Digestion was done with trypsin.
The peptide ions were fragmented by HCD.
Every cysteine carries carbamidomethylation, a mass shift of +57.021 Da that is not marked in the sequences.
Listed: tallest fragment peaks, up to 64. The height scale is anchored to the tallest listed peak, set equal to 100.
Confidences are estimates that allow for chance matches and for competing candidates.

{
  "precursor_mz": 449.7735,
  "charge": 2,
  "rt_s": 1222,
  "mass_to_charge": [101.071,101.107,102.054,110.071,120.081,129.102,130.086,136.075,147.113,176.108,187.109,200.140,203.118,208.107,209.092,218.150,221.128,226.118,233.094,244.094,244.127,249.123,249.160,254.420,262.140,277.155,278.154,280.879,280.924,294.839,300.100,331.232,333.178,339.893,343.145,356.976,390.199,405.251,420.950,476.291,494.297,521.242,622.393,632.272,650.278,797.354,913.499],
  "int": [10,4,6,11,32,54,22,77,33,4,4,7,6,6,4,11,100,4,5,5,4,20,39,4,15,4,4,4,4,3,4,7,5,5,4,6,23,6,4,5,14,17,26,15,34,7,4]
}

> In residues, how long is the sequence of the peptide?
The peptide is 7 residues long.

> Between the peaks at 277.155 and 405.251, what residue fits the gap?
The spacing of 128.096 matches lysine (K), whose residue mass is 128.095.

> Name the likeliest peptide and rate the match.
YIKYLAK
Estimated confidence: probable

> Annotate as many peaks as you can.
imm(K) (101.107), y1-H2O (129.102), y1-NH3 (130.086), imm(Y) (136.075), y1 (147.113), y2-H2O (200.140), y2 (218.150), a2 (249.160), b2 (277.155), y3 (331.232), b3 (405.251), y4 (494.297), y5 (622.393)

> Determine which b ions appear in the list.
b2 and b3.

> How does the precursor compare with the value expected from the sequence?
The calculated m/z is 449.7735, so the error is +0.1 ppm.

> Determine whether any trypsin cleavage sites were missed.
1, on the C-terminal side of K3.

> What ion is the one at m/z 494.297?
The peak at m/z 494.297 is the ion y4, which here means the last 4 residues (YLAK), charge 1+.